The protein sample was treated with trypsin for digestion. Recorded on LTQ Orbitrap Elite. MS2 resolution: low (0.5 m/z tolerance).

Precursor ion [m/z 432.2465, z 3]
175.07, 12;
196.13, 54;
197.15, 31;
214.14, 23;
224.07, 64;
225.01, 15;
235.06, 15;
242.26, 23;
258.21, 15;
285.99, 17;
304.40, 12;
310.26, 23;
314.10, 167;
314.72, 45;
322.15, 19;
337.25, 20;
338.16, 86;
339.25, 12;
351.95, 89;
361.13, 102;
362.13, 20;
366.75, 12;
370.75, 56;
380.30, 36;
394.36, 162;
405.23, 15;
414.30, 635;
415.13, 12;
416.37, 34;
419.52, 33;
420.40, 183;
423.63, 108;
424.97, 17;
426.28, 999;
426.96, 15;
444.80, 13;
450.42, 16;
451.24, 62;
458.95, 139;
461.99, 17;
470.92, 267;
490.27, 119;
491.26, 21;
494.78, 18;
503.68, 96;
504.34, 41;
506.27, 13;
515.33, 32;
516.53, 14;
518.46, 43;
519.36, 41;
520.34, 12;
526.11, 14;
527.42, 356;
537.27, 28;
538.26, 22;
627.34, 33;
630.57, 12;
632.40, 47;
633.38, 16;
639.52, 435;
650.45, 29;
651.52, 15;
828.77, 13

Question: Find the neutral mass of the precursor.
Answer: 1293.718 Da. Working: subtract the proton mass 1.00728 from the m/z, then multiply by 3.

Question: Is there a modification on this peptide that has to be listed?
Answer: No.

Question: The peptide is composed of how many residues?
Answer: 10 residues.

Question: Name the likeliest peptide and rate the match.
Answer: QLLLSLHEWR 99%

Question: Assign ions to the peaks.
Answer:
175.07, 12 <?>;
196.13, 54 <?>;
197.15, 31 <?>;
214.14, 23 <a2>;
224.07, 64 <b2-H2O>;
225.01, 15 <?>;
235.06, 15 <?>;
242.26, 23 <b2>;
258.21, 15 <?>;
285.99, 17 <?>;
304.40, 12 <?>;
310.26, 23 <?>;
314.10, 167 <y4++ or y7+++>;
314.72, 45 <?>;
322.15, 19 <?>;
337.25, 20 <b3-H2O>;
338.16, 86 <b3-NH3>;
339.25, 12 <?>;
351.95, 89 <y8+++>;
361.13, 102 <y2>;
362.13, 20 <y2 isotope>;
366.75, 12 <?>;
370.75, 56 <y5++>;
380.30, 36 <?>;
394.36, 162 <b7-H2O++>;
405.23, 15 <?>;
414.30, 635 <y6++>;
415.13, 12 <?>;
416.37, 34 <?>;
419.52, 33 <?>;
420.40, 183 <?>;
423.63, 108 <?>;
424.97, 17 <?>;
426.28, 999 <p-H2O+++>;
426.96, 15 <?>;
444.80, 13 <?>;
450.42, 16 <?>;
451.24, 62 <b4-NH3>;
458.95, 139 <b8-H2O++>;
461.99, 17 <?>;
470.92, 267 <y7++>;
490.27, 119 <y3>;
491.26, 21 <y3 isotope>;
494.78, 18 <?>;
503.68, 96 <?>;
504.34, 41 <?>;
506.27, 13 <?>;
515.33, 32 <?>;
516.53, 14 <?>;
518.46, 43 <?>;
519.36, 41 <?>;
520.34, 12 <?>;
526.11, 14 <?>;
527.42, 356 <y8++>;
537.27, 28 <?>;
538.26, 22 <?>;
627.34, 33 <y4>;
630.57, 12 <?>;
632.40, 47 <?>;
633.38, 16 <?>;
639.52, 435 <?>;
650.45, 29 <b6-H2O>;
651.52, 15 <b6-H2O isotope>;
828.77, 13 <?>

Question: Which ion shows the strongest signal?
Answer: m/z 426.28 is p-H2O+++: the whole peptide after loss of water.

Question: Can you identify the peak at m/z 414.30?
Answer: At m/z 414.30: y6++, corresponding to the last 6 residues (SLHEWR), charge 2+.